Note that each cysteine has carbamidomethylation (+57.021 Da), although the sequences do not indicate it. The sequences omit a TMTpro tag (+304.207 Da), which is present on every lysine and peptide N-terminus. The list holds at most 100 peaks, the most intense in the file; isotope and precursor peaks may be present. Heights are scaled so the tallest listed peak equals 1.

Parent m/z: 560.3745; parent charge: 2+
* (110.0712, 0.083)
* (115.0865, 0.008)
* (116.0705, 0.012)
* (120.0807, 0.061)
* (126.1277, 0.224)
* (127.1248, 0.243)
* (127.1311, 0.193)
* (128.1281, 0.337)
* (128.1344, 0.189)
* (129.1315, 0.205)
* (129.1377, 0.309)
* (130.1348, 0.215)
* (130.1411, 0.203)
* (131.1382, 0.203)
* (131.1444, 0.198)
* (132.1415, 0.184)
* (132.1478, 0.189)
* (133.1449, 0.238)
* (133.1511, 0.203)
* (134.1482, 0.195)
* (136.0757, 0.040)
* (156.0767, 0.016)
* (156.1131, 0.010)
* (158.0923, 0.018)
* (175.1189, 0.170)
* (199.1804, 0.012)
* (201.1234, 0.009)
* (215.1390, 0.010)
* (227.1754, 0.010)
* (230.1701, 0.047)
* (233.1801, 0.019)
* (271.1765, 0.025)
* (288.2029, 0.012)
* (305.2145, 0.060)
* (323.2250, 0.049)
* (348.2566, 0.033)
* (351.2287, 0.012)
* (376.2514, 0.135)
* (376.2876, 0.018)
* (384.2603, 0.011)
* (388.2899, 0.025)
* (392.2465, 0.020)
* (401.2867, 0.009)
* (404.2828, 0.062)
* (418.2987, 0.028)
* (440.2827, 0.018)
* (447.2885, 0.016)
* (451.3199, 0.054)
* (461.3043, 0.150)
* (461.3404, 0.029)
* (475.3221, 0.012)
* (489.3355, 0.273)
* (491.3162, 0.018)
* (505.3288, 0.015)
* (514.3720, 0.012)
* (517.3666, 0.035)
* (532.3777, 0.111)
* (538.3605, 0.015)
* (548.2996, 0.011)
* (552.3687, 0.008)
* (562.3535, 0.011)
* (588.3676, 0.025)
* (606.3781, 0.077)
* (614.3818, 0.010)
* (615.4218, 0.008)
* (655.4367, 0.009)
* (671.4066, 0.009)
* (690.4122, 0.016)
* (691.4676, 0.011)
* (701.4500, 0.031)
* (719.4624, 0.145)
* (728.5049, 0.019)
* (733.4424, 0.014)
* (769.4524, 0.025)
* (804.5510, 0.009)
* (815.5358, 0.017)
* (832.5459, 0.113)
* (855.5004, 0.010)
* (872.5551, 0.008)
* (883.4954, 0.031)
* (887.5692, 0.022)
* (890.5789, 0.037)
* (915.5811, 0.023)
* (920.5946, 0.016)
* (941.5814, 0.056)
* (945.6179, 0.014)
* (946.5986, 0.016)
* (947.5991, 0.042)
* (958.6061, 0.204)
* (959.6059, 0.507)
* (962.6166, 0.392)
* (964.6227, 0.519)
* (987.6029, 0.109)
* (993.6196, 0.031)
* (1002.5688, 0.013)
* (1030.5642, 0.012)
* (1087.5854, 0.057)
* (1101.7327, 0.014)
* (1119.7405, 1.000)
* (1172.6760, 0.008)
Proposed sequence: SLTLLIR
Match confidence: moderate, 75%
Alternative assignments: SITLILR - very low, 15%
Peak annotations (first sequence):
175.12 → y1
288.20 → y2
401.29 → y3
514.37 → y4
615.42 → y5
728.50 → y6
392.25 → b1
505.33 → b2
606.38 → b3
719.46 → b4
832.55 → b5
158.09 → y1-NH3
271.18 → y2-NH3
384.26 → y3-NH3
588.37 → b3-H2O
701.45 → b4-H2O
691.47 → a4
804.55 → a5
1119.74 → prec
305.21 → cleaved tag
126.13 → tag reporter
127.12 → tag reporter
127.13 → tag reporter
128.13 → tag reporter
128.13 → tag reporter
129.13 → tag reporter
129.14 → tag reporter
130.13 → tag reporter
130.14 → tag reporter
131.14 → tag reporter
131.14 → tag reporter
132.14 → tag reporter
132.15 → tag reporter
133.14 → tag reporter
133.15 → tag reporter
134.15 → tag reporter

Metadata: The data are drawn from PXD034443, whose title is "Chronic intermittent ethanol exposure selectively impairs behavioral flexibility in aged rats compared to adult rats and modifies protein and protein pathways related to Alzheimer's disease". The specimen is from Rattus norvegicus. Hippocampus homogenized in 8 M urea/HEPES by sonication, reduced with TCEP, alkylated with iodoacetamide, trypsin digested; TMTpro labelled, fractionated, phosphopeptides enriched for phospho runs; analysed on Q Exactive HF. Sample conditions: material: hippocampus; time: young adult (8 weeks old at start); tmt mix: ethanol gavage and water gavage rats; fraction: 20. Proteolysis: trypsin. The mass spectrometer was Q Exactive HF.